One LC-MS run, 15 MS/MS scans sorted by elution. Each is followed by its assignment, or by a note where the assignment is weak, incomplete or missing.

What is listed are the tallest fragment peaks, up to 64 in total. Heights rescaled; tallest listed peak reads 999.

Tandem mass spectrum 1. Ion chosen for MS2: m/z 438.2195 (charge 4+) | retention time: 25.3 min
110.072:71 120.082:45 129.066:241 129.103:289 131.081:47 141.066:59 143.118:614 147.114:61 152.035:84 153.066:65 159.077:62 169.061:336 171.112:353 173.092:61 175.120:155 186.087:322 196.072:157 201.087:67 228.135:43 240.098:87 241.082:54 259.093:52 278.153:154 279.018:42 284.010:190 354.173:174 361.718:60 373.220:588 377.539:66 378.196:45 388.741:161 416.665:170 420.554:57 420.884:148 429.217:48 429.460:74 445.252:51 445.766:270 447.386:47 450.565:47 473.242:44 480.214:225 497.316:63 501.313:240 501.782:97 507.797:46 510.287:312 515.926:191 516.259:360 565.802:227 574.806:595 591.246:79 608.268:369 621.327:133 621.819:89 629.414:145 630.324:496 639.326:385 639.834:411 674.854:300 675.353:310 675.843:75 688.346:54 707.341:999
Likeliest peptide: GQQSAEEENFKKPTR at M+1
Posterior probability: 0.90
Bond coverage: 11 of 14
From protein: Mortality factor 4-like protein 2 (MORF4L2, Q15014)
Taxon: Homo sapiens
Explained peaks:
574.81 → y9 2+
373.22 → y3
630.32 → y10-H2O 2+
639.83 → y10 2+ isotope
639.33 → y10 2+
169.06 → b2-NH3
186.09 → b2
510.29 → y8 2+
675.35 → y11 2+ isotope
674.85 → y11 2+
445.77 → y7 2+
501.31 → y4
565.80 → y9-H2O 2+
388.74 → y6 2+
175.12 → y1
629.41 → y5
501.78 → y8-NH3 2+
120.08 → imm. F

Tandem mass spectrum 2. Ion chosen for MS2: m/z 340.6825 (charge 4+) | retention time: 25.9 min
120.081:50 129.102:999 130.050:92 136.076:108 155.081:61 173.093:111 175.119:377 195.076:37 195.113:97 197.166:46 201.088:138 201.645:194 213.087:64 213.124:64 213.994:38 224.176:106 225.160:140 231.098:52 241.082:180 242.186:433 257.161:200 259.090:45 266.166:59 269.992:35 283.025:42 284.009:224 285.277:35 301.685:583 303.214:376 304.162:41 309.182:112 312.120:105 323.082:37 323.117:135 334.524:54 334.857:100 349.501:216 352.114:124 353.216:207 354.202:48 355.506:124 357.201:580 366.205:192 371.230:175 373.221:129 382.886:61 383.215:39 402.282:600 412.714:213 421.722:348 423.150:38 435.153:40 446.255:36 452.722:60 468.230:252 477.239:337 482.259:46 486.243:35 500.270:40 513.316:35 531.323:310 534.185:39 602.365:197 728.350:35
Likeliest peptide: KLEEEEAEVKR
Posterior probability: 0.99
Mass error: -2.4 ppm
Bond coverage: 9 of 10
From protein: Bromodomain-containing protein 8 (BRD8, Q9H0E9)
Taxon: Homo sapiens
Explained peaks:
402.28 → y3
301.69 → y5 2+
357.20 → y6-H2O 2+
242.19 → b2
175.12 → y1
303.21 → y2
421.72 → y7-H2O 2+
531.32 → y4
353.22 → b3-H2O
257.16 → y4-H2O 2+
602.37 → y5
201.65 → y3 2+
366.21 → y6 2+
241.08 → int EE-H2O
371.23 → b3
225.16 → b2-NH3
201.09 → int EA
173.09 → int EA-CO
224.18 → b2-H2O
266.17 → y4 2+
231.10 → int EE-CO
354.20 → b3-NH3
482.26 → b4-H2O
259.09 → int EE
500.27 → b4
486.24 → y8-H2O 2+
513.32 → y4-H2O

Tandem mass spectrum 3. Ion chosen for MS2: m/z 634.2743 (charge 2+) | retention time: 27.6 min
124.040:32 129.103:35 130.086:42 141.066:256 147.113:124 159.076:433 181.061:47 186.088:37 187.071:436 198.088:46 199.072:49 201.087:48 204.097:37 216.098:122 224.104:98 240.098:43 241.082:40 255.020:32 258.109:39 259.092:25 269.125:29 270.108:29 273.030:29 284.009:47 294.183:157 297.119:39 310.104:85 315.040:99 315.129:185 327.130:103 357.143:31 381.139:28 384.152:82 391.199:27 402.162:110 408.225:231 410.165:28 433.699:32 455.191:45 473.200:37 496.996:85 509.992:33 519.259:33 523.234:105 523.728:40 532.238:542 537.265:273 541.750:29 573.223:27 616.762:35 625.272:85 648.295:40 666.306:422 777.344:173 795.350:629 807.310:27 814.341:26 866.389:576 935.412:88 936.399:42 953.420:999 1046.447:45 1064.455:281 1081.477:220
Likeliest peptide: GQ[+0.9840]QSAEEENFK
Posterior probability: 0.99
Mass error: -1.9 ppm
Bond coverage: 9 of 10
From protein: Mortality factor 4-like protein 2 (MORF4L2, Q15014)
Taxon: Homo sapiens
Explained peaks:
953.42 → y8
795.35 → y6
866.39 → y7
532.24 → y9-H2O 2+
187.07 → b2
159.08 → a2
666.31 → y5
1064.46 → y9-NH3
537.27 → y4
408.23 → y3
1081.48 → y9
315.13 → b3
777.34 → y6-H2O
294.18 → y2
147.11 → y1
216.10 → int QS
402.16 → b4
935.41 → y8-H2O
625.27 → p-H2O 2+
384.15 → b4-H2O
201.09 → int AE
198.09 → int QS-H2O
455.19 → b5-H2O
130.09 → y1-NH3
936.40 → y8-NH3
241.08 → int EE-H2O
648.30 → y5-H2O
297.12 → b3-H2O
258.11 → int Q[+0.9840]Q
473.20 → b5
129.10 → y1-H2O
519.26 → y4-H2O
433.70 → y7 2+
391.20 → y3-NH3
259.09 → int EE

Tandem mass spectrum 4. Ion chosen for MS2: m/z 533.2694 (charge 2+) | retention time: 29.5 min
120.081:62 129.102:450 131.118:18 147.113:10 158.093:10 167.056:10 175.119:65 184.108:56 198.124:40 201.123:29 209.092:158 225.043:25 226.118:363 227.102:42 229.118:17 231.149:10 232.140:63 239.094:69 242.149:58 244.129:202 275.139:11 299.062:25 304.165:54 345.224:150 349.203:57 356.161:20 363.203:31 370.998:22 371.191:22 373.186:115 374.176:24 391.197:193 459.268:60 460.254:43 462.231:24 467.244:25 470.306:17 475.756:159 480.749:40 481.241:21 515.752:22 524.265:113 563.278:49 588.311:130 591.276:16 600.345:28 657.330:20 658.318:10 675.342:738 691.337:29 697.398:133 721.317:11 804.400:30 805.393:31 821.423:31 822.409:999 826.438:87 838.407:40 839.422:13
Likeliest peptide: DKFSQN[+0.9840]IGR
Posterior probability: 0.60
Next best: DKFSQ[+0.9840]NIGR (0.40)
Same sequence; the site is what is uncertain.
From protein: MRG/MORF4L-binding protein (MRGBP, Q9NV56)
Taxon: Homo sapiens
Explained peaks, taking the likeliest candidate:
822.41 → y7
675.34 → y6
226.12 → b2-H2O
244.13 → b2
391.20 → b3
475.76 → y8 2+
345.22 → y3
588.31 → y5
373.19 → b3-H2O
524.27 → p-H2O 2+
175.12 → y1
232.14 → y2
120.08 → imm. F
460.25 → y4
227.10 → b2-NH3
363.20 → a3
804.40 → y7-H2O
201.12 → int N[+0.9840]I-CO
467.24 → y8-NH3 2+
657.33 → y6-H2O
229.12 → int N[+0.9840]I
721.32 → b6
658.32 → y6-NH3
158.09 → y1-NH3

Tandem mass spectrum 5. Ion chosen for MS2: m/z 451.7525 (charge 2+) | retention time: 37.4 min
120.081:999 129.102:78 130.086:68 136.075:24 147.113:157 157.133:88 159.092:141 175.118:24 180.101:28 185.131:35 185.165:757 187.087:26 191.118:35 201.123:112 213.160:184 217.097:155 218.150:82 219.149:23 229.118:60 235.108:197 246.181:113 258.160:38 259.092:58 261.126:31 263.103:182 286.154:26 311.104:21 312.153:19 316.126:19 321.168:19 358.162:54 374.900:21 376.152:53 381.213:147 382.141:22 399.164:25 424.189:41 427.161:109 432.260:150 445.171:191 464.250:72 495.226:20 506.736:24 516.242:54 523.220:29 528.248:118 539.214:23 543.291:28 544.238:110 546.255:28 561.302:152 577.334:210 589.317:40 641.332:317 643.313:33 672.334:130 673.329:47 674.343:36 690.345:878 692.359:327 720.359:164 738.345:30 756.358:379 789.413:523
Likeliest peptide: IVEEWVK
Posterior probability: 0.99
Mass error: -0.5 ppm
Bond coverage: 6 of 6
From protein: Transformation/transcription domain-associated protein (TRRAP, Q9Y4A5)
Taxon: Homo sapiens
Explained peaks:
690.35 → y5
185.17 → a2
789.41 → y6
445.17 → int EEW
213.16 → b2
147.11 → y1
561.30 → y4
432.26 → y3
159.09 → imm. W
672.33 → y5-H2O
246.18 → y2
544.24 → int VEEW
427.16 → int EEW-H2O
129.10 → y1-H2O
130.09 → y1-NH3
358.16 → int VEE
543.29 → y4-H2O

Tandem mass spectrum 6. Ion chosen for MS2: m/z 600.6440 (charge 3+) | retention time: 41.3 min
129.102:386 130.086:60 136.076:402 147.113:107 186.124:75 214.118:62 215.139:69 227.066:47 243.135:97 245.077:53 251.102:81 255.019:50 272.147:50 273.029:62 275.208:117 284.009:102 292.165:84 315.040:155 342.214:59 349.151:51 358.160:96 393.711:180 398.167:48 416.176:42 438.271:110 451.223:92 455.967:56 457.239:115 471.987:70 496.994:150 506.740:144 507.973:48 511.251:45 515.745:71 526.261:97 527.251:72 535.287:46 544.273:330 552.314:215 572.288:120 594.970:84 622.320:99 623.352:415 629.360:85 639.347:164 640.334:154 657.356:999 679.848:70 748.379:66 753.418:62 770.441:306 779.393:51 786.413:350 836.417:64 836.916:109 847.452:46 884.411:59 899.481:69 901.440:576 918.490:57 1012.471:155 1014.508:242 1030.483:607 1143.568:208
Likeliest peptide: KNVDSILEDYANYKK
Posterior probability: 0.99
Mass error: +0.0 ppm
Bond coverage: 14 of 14
From protein: Mortality factor 4-like protein 1 (MORF4L1, Q9UBU8)
Taxon: Homo sapiens
Explained peaks:
657.36 → b6
1030.48 → y8
901.44 → y7
623.35 → y5
136.08 → imm. Y
129.10 → y1-H2O
786.41 → y6
544.27 → b5
770.44 → b7
1014.51 → b9
552.31 → y4
1143.57 → y9
393.71 → y6 2+
639.35 → b6-H2O
1012.47 → y8-H2O
640.33 → b6-NH3
506.74 → y8-H2O 2+
572.29 → y9 2+
275.21 → y2
457.24 → b4
438.27 → y3
836.92 → y14 2+ isotope
147.11 → y1
243.14 → int LE
526.26 → b5-H2O
358.16 → int LED
451.22 → y7 2+
629.36 → a6
292.17 → int YK
594.97 → p-NH3 3+
186.12 → int NV-CO
527.25 → b5-NH3
515.75 → y8 2+
899.48 → b8
215.14 → int LE-CO
836.42 → y14 2+
214.12 → int NV
753.42 → b7-NH3
130.09 → y1-NH3
884.41 → y7-NH3
342.21 → b3
245.08 → int ED
779.39 → y13 2+
349.15 → int YAN
227.07 → int ED-H2O
535.29 → y4-NH3
416.18 → int NVDS

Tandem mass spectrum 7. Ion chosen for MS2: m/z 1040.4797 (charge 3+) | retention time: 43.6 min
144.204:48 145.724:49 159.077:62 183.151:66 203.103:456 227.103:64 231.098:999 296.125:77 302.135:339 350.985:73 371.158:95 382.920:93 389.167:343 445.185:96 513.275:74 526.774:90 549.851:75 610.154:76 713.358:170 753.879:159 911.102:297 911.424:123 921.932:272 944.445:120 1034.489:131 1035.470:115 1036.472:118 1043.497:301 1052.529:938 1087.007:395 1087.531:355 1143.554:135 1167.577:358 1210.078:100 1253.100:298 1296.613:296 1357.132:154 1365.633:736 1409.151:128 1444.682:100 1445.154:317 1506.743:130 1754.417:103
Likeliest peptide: TEASPESMLSPSHGSNPIEDPLEAETQHK at M+1
Posterior probability: 0.90
Bond coverage: 12 of 28
From protein: Bromodomain-containing protein 8 (BRD8, Q9H0E9)
Taxon: Homo sapiens
Explained peaks:
231.10 → b2
1052.53 → y9
1365.63 → y25 2+
203.10 → a2
1087.01 → y20 2+
1167.58 → y10
389.17 → b4
302.14 → b3
1043.50 → y19 2+
1296.61 → y11
713.36 → y6
753.88 → y13 2+
1357.13 → y25-NH3 2+
1143.55 → y21 2+
1034.49 → p-NH3 3+
1506.74 → y13
1409.15 → y26 2+
1444.68 → y27 2+
371.16 → b4-H2O
526.77 → y9 2+
513.28 → y4
227.10 → int PE
159.08 → int AS

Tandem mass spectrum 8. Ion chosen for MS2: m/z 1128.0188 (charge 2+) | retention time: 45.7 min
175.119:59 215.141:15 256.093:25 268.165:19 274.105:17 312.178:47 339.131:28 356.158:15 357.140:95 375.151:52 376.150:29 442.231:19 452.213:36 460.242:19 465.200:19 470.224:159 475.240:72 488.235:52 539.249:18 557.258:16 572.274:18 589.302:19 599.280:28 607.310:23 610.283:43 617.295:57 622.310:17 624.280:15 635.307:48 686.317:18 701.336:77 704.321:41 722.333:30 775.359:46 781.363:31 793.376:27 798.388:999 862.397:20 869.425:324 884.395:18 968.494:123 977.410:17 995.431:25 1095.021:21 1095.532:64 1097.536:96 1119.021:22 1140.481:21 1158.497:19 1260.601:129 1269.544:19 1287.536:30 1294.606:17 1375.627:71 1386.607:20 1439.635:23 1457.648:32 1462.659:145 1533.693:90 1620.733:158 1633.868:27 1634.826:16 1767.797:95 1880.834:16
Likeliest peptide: N[+0.9840]SATLFSASDYEVAPPEYHR
Posterior probability: 0.99
Mass error: +2.3 ppm
Bond coverage: 16 of 19
From protein: Mortality factor 4-like protein 1 (MORF4L1, Q9UBU8)
Taxon: Homo sapiens
Explained peaks:
798.39 → y6
869.43 → y7
470.22 → b5-H2O
1620.73 → y14
1462.66 → y12
1260.60 → y10
968.49 → y8
1097.54 → y9
1767.80 → y15
357.14 → b4-H2O
1533.69 → y13
701.34 → y5
475.24 → y3
1375.63 → y11
175.12 → y1
617.30 → b6-H2O
375.15 → b4
488.24 → b5
635.31 → b6
312.18 → y2
775.36 → b8-H2O
704.32 → b7-H2O
1457.65 → b14
781.36 → y6-NH3
1287.54 → b12
722.33 → b7
793.38 → b8
995.43 → b10
256.09 → b3-H2O
1439.64 → b14-H2O
607.31 → a6
1140.48 → b11-H2O
1386.61 → b13
862.40 → b9-H2O
1158.50 → b11
268.17 → int VAP
460.24 → a5
884.40 → y15 2+
274.11 → b3
624.28 → int PPEYH

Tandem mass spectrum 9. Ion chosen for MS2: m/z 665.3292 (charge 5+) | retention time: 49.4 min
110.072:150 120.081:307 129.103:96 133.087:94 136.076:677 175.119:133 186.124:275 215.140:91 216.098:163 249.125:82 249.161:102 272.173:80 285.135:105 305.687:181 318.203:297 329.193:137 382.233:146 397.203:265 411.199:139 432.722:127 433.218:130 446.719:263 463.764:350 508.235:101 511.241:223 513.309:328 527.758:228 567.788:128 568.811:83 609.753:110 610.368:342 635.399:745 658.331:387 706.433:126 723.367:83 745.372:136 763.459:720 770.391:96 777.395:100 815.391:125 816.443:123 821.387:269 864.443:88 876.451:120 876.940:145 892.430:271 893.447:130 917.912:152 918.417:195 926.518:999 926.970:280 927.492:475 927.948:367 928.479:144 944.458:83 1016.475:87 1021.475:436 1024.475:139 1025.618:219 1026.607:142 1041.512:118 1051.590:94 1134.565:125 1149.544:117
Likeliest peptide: FERPQYAEILADHPDAPMSQ[+0.9840]VYGAPHLLR
Posterior probability: 0.75
Next best: FERPQYAEILADHPDAPMSQVYGAPHLLR at M+1 (0.15)
From protein: Mortality factor 4-like protein 1 (MORF4L1, Q9UBU8)
Taxon: Homo sapiens
Explained peaks, taking the likeliest candidate:
926.52 → y8
635.40 → y5
763.46 → y7
136.08 → imm. Y
1021.48 → b8
658.33 → b5
463.76 → y8 2+
120.08 → imm. F
318.20 → y5 2+
892.43 → b7
821.39 → b6
446.72 → b7 2+
511.24 → b8 2+
110.07 → imm. H
382.23 → y7 2+
876.94 → y16 2+
411.20 → b6 2+
175.12 → y1
433.22 → b3
567.79 → b9 2+
706.43 → y6
1134.57 → b9
249.13 → a2

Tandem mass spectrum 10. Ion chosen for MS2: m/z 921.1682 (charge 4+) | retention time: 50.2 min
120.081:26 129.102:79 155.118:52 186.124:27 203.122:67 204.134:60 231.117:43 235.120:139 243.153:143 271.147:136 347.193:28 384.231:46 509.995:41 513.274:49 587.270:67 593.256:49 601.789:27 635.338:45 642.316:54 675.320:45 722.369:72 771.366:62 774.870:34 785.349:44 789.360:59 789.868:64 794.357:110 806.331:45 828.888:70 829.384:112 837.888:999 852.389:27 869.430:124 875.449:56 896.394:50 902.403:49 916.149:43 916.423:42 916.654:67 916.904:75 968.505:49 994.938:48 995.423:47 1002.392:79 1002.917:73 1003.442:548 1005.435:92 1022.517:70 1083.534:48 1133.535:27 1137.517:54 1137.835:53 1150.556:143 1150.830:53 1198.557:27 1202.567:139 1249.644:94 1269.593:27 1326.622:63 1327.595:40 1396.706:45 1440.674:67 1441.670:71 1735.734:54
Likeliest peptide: [+42.0106]-VMIEEEMKEEMKEDVDPHNGADDVFSSSGSLGK
Posterior probability: 0.85
Mass error: +7.3 ppm
Bond coverage: 12 of 32
From protein: MRG/MORF4L-binding protein (MRGBP, Q9NV56)
Taxon: Homo sapiens
Explained peaks:
837.89 → y17 2+
869.43 → y9
829.38 → y17-NH3 2+
129.10 → y1-H2O
916.90 → p-NH3 4+
722.37 → y8
1441.67 → y15 isotope
828.89 → y17-H2O 2+
916.65 → p-H2O 4+
1440.67 → y15
789.87 → y16 2+ isotope
1326.62 → y14
204.13 → y2
789.36 → y16 2+
968.51 → y10
1083.53 → y11
995.42 → b16-H2O 2+
635.34 → y7
186.12 → y2-H2O
1269.59 → y13
1198.56 → y12
120.08 → imm. F

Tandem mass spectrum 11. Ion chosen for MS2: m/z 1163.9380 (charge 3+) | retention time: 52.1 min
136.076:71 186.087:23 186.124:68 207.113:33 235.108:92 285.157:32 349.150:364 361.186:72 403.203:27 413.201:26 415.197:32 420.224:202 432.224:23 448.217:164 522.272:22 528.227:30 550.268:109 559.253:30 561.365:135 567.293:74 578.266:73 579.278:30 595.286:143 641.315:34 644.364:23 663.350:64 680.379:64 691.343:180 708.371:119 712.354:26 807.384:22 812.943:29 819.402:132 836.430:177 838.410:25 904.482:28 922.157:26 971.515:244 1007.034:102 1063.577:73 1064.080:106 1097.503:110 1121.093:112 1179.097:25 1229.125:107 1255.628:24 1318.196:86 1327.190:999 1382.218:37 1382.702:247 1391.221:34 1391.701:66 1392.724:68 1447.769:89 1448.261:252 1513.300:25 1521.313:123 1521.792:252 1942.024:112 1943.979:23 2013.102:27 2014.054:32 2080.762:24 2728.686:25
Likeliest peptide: YANVFLQPVTDDIAPGYHSIVQRPMDLSTIK at M+1
Posterior probability: 0.90
Bond coverage: 15 of 30
From protein: Bromodomain-containing protein 8 (BRD8, Q9H0E9)
Taxon: Homo sapiens
Explained peaks:
1327.19 → y24 2+
349.15 → b3
1448.26 → y26 2+ isotope
1382.70 → y25-NH3 2+
971.52 → y17 2+
420.22 → a4
691.34 → b6-NH3
836.43 → b7
448.22 → b4
595.29 → b5
561.37 → y5
819.40 → b7-NH3
1521.31 → y27 2+
708.37 → b6
1121.09 → y20 2+
1942.02 → y17
1229.13 → y22 2+
1064.08 → y19 2+ isotope
1007.03 → y18 2+
235.11 → b2
1447.77 → y26 2+
1318.20 → y24-H2O 2+
567.29 → a5
1063.58 → y19 2+
578.27 → b5-NH3
361.19 → int NVF
136.08 → imm. Y
680.38 → a6
1382.22 → y25-H2O 2+
1391.22 → y25 2+
641.32 → int PVTDDI
207.11 → a2
285.16 → int ANV
528.23 → int PVTDD
812.94 → y14 2+
904.48 → y8
413.20 → int PVTD
186.09 → int AN
644.36 → y11 2+
432.22 → int ANVF

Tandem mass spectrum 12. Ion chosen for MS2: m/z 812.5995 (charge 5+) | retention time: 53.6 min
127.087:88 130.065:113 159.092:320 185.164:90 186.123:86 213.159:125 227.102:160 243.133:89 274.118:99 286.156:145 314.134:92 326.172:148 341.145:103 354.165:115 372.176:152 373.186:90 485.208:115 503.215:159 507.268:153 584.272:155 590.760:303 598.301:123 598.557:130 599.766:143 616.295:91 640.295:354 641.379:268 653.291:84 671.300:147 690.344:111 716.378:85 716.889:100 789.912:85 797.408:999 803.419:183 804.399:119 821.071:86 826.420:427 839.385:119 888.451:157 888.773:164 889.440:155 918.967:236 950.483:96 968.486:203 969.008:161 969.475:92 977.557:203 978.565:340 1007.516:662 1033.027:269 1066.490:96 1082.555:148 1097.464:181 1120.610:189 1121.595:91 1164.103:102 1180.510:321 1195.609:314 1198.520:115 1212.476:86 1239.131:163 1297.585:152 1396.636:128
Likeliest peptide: GPGEAATSPAEETVVWSPEVEVC[+57.0215]LFHAMLGHKPVGVN[+0.9840]R
Posterior probability: 0.90
Mass error: -1.4 ppm
Bond coverage: 13 of 37
From protein: MRG/MORF4L-binding protein (MRGBP, Q9NV56)
Taxon: Homo sapiens
Explained peaks:
797.41 → y21 3+
826.42 → y22 3+
1180.51 → b13-H2O
159.09 → imm. W
1195.61 → y21 2+
1033.03 → y18 2+
918.97 → y16 2+
1097.46 → b12
1239.13 → y22 2+
227.10 → int PE
888.45 → y23 3+
584.27 → b7
1297.59 → b14
1082.56 → y19 2+
326.17 → int PEV
671.30 → b8
286.16 → int VW
1396.64 → b15
839.39 → b10
1198.52 → b13
341.15 → b4
274.12 → int WS
314.13 → int SPE
373.19 → int VWS
127.09 → a2
653.29 → b8-H2O

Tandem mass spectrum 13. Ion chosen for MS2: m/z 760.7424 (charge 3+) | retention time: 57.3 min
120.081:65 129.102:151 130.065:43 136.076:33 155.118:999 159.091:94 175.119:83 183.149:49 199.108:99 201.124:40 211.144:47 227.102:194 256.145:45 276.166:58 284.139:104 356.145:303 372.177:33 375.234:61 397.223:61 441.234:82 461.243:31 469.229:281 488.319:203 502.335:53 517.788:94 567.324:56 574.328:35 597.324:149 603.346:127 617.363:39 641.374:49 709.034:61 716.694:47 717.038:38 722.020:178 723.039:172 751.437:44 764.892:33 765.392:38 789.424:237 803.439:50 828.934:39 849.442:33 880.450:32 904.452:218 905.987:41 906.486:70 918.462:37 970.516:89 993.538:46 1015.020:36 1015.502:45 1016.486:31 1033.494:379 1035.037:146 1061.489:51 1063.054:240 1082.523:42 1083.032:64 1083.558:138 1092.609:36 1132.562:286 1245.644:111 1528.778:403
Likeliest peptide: [+42.0106]-IPEELKPWLVEDWDLVTR
Posterior probability: 0.85
Mass error: +9.5 ppm
Bond coverage: 13 of 17
From protein: Mortality factor 4-like protein 2 (MORF4L2, Q15014)
Taxon: Homo sapiens
Explained peaks:
1528.78 → y12
1033.49 → y8
356.15 → int PEE
1132.56 → y9
469.23 → int PEEL
1063.05 → y17 2+
789.42 → y6
904.45 → y7
488.32 → y4
597.32 → int PEELK
603.35 → y5
1245.64 → y10
159.09 → imm. W
175.12 → y1
375.23 → y3
397.22 → int PWL
709.03 → y17 3+
276.17 → y2
828.93 → y13 2+
765.39 → y12 2+ isotope
372.18 → int EEL
764.89 → y12 2+

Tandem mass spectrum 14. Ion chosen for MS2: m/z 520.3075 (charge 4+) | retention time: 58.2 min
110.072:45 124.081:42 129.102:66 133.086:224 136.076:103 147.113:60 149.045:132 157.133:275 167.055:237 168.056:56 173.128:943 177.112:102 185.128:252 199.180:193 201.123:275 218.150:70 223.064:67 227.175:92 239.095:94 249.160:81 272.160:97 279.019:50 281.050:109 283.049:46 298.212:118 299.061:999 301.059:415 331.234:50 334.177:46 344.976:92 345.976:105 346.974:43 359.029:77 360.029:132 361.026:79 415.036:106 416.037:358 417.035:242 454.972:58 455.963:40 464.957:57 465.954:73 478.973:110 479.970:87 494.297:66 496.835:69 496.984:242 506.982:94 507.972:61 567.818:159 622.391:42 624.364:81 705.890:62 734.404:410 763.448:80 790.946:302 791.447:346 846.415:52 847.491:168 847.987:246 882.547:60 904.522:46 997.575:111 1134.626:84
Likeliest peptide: SLALLLGYLHDFLKYLAK
Posterior probability: 0.99
Mass error: +1.6 ppm
Bond coverage: 15 of 17
From protein: Mortality factor 4-like protein 2 (MORF4L2, Q15014)
Taxon: Homo sapiens
Explained peaks:
173.13 → a2
734.40 → y12 2+
791.45 → y13 2+ isotope
790.95 → y13 2+
201.12 → b2
847.99 → y14 2+ isotope
847.49 → y14 2+
567.82 → y9 2+
298.21 → int LAL
997.58 → y8
136.08 → imm. Y
272.16 → b3
1134.63 → y9
624.36 → y10 2+
218.15 → y2
494.30 → y4
129.10 → y1-H2O
705.89 → y11 2+
147.11 → y1
882.55 → y7
331.23 → y3
334.18 → int LGY
110.07 → imm. H
622.39 → y5

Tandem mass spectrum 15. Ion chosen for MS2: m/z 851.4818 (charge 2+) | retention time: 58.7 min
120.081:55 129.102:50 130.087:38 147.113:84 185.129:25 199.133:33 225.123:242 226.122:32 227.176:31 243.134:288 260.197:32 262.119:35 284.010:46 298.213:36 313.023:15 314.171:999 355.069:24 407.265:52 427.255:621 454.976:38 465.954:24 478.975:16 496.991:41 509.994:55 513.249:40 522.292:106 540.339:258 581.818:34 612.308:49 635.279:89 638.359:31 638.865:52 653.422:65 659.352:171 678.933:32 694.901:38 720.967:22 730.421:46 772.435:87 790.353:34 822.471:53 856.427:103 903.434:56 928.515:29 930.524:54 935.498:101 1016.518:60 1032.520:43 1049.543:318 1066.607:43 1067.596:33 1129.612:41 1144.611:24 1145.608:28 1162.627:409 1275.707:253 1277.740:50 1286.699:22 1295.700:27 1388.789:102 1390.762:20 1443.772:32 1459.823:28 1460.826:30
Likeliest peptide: [+42.0106]-SLALLLNYLHDFLK
Posterior probability: 0.99
Mass error: -0.6 ppm
Bond coverage: 12 of 13
From protein: Mortality factor 4-like protein 1 (MORF4L1, Q9UBU8)
Taxon: Homo sapiens
Explained peaks:
314.17 → b3
427.26 → b4
1162.63 → y9
1049.54 → y8
243.13 → b2
540.34 → b5
1275.71 → y10
225.12 → b2-H2O
659.35 → y5
522.29 → y4
1388.79 → y11
935.50 → y7
772.44 → y6
147.11 → y1
653.42 → b6
120.08 → imm. F
930.52 → b8
407.27 → y3
129.10 → y1-H2O
730.42 → y12 2+
1032.52 → y8-NH3
513.25 → int LHDF
130.09 → y1-NH3
694.90 → y11 2+
298.21 → int LAL
581.82 → y9 2+
260.20 → y2
638.36 → y10 2+
227.18 → int LL
1460.83 → y12 isotope
1145.61 → y9-NH3
1459.82 → y12
1295.70 → b11
185.13 → int LA
1144.61 → y9-H2O

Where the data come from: The sample was prepared from Homo sapiens. The protein sample was treated with trypsin for digestion. Ions fragmented via HCD.